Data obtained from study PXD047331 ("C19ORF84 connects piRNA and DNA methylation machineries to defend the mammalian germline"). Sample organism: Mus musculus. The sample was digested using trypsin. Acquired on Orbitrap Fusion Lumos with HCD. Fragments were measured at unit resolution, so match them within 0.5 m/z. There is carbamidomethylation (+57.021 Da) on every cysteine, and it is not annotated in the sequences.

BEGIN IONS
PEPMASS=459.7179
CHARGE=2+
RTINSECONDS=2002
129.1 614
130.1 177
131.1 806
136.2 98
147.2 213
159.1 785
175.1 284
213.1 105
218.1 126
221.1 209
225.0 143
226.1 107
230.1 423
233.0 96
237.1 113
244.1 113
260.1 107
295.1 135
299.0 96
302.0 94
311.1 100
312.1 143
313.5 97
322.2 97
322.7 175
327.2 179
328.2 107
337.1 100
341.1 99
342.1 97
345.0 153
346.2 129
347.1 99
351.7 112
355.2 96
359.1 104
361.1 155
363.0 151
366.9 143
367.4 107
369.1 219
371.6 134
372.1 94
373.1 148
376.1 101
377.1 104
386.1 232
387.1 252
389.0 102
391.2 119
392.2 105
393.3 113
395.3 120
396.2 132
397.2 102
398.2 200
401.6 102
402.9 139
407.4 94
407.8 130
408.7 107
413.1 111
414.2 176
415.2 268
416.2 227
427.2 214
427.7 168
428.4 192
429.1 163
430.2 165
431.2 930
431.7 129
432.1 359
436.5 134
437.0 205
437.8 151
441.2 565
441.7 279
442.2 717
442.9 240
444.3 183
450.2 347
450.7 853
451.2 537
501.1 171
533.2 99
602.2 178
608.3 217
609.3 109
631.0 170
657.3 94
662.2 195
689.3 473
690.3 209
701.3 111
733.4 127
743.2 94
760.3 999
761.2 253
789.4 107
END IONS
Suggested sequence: SAASTNPDR (0.99)
Mods: none
Formula: C35H59N13O16
Monoisotopic mass: 917.4203 Da
Mass error: +1.1 ppm
Matched intensity: 27%
Cleavages seen: 5 of 8
From protein: Nucleolar GTP-binding protein 2 (Gnl2, Q99LH1)
Location: 15-23
Precursor neutral mass: 917.421 Da
Order not shown by the fragments: S1-A2, S4-T5, P7-D8
Fragment matches: 131.1 a(2)+, 159.1 b(2)+, 175.1 y(1)+, 230.1 b(3)+, 369.1 y(3)-H2O+, 387.1 y(3)+, 450.7 parent-H2O++, 501.1 y(4)+, 689.3 y(6)+, 690.3 y(6)+ isotope, 760.3 y(7)+, 761.2 y(7)+ isotope